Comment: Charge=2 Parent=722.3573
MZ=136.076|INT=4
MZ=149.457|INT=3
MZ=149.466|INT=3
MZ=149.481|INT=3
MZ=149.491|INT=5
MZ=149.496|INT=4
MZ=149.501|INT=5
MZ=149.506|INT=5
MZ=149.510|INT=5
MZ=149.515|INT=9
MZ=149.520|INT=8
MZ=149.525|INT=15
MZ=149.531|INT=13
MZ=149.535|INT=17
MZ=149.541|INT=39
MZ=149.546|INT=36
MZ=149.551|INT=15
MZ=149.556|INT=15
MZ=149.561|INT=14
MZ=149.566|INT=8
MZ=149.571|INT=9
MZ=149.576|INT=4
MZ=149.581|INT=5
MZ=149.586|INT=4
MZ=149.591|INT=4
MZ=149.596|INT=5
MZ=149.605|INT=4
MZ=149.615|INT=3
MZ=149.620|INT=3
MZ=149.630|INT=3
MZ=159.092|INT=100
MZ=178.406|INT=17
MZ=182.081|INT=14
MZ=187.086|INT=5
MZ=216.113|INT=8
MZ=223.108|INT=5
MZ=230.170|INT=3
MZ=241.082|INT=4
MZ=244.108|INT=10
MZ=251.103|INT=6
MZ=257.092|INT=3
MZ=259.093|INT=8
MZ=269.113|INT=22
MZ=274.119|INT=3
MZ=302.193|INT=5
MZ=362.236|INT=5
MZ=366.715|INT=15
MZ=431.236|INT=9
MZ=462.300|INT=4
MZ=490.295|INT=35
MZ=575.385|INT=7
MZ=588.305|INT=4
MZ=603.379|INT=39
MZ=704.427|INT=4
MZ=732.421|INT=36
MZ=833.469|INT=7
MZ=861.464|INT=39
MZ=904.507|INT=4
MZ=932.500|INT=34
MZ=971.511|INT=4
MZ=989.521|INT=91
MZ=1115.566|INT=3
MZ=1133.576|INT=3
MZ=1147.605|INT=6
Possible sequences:
1) [TMTpro]-GQIEEAGWSY (99%)
Modifications: a TMTpro tag on the N-terminus | Molecular formula: C59[13C]7H95N13[15N]2O21 | Monoisotopic mass: 1442.7002 Da | Mass error: -0.1 ppm | Share of listed intensity explained: 59% | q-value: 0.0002 | Protein match: ATP-dependent 6-phosphofructokinase, muscle type (PFKM, P08237) | Protein positions: 446-455 | Measured neutral mass: 1442.700 Da
Interpreted peaks:
ion	m/z
W immonium	159.092
b7	989.521
b3	603.379
b5	861.464
b4	732.421
b2	490.295
b6	932.500
y2	269.113
y1	182.081
int(GW)	244.108
int(EE)	259.093
int(GW-CO)	216.113
a3	575.385
a5	833.469
y2-H2O	251.103
b1	362.236
a4	704.427
Y immonium	136.076
a6	904.507
int(EE-H2O)	241.082
a2	462.300
b7-H2O	971.511
int(WS)	274.119

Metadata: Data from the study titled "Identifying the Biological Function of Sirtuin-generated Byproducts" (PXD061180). Biological source: Homo sapiens. Experimental condition: strain: HCT116; material: cell lysate; extract: soluble fraction after 48-58 °C heat gradient; multiplexed treatments: water control, O-acetyl-ADP-ribose, ADP-ribose, nicotinamide, NAD, AMP (1 mM each). Enzymatic digestion was performed using trypsin. Fragmentation by HCD; spectra measured on Orbitrap Fusion Lumos.